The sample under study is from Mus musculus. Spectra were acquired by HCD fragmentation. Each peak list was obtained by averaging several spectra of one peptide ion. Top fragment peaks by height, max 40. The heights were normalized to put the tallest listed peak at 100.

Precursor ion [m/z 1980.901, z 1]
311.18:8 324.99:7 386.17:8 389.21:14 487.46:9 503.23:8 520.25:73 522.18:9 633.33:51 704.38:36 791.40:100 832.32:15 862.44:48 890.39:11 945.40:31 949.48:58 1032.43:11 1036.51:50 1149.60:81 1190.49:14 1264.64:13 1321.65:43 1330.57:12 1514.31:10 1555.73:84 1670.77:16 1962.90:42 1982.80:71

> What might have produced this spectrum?
  YFDSFGDLSSASAIMGNAK (high, 99%)

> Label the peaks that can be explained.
[(389.21, "y4"), (520.25, "y5"), (633.33, "y6"), (704.38, "y7"), (791.40, "y8"), (862.44, "y9"), (949.48, "y10"), (1036.51, "y11"), (1149.60, "y12"), (1264.64, "y13"), (1321.65, "y14"), (1555.73, "y16"), (1670.77, "y17"), (832.32, "b7"), (945.40, "b8"), (1032.43, "b9"), (1190.49, "b11"), (1330.57, "b13-18"), (1962.90, "precursor-18")]

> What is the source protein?
Hemoglobin subunit beta-1 (Hbb-b1, P02088), residues 42 to 60.

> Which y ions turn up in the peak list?
y4, y5, y6, y7, y8, y9, y10, y11, y12, y13, y14, y16 and y17.

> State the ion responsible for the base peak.
m/z 791.40 represents y8, namely the last 8 residues (SAIMGNAK), charge 1+.

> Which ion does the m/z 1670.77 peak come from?
At m/z 1670.77: y17, corresponding to the last 17 residues (DSFGDLSSASAIMGNAK), charge 1+.